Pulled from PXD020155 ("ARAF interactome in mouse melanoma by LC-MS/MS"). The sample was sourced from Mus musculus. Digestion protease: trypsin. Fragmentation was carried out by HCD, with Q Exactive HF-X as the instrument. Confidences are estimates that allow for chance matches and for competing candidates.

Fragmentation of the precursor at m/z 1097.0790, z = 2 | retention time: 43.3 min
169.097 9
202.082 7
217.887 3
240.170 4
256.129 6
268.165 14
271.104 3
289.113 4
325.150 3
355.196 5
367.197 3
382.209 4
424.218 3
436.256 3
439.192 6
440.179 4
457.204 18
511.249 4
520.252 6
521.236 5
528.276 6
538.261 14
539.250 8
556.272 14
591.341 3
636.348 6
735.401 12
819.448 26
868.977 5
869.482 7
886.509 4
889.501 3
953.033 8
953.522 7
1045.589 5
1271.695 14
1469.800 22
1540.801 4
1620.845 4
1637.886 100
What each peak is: 591.341 = y5; 889.501 = y8 +QAV; 1045.589 = y10 +GV; 1271.695 = y12 +PE; 636.348 = y12^2+; 1469.800 = y14 +PT; 735.401 = y14^2+; 1637.886 = y16 +PA; 819.448 = y16^2+; 868.977 = y17^2+ +V; 953.033 = y19^2+ +PA; 202.082 = b2 +NS; 289.113 = b3 +S; 457.204 = b5 +PA; 556.272 = b6 +V; 1620.845 = y16-NH3; 271.104 = b3-H2O; 439.192 = b5-H2O; 440.179 = b5-NH3; 538.261 = b6-H2O; 539.250 = b6-NH3; 528.276 = a6; 169.097 = int(PA); 256.129 = int(SPA); 268.165 = int(PAV); 355.196 = int(SPAV); 367.197 = int(PAPT); 436.256 = int(PAVPA); 511.249 = int(PEGVQ); 869.482 = y17^2+ 13C
Assignment: NSSPAVPAPTPEGVQAVNTTKK
Estimated confidence: 0.90
Elemental formula: C94H157N27O33; Calculated mass: 2192.1437 Da; Error: -0.1 ppm; Cleavages seen: 9 of 21; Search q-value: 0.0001; Source protein: Treacle protein (Tcof1, O08784); Location: 851-872; Precursor neutral mass: 2192.143 Da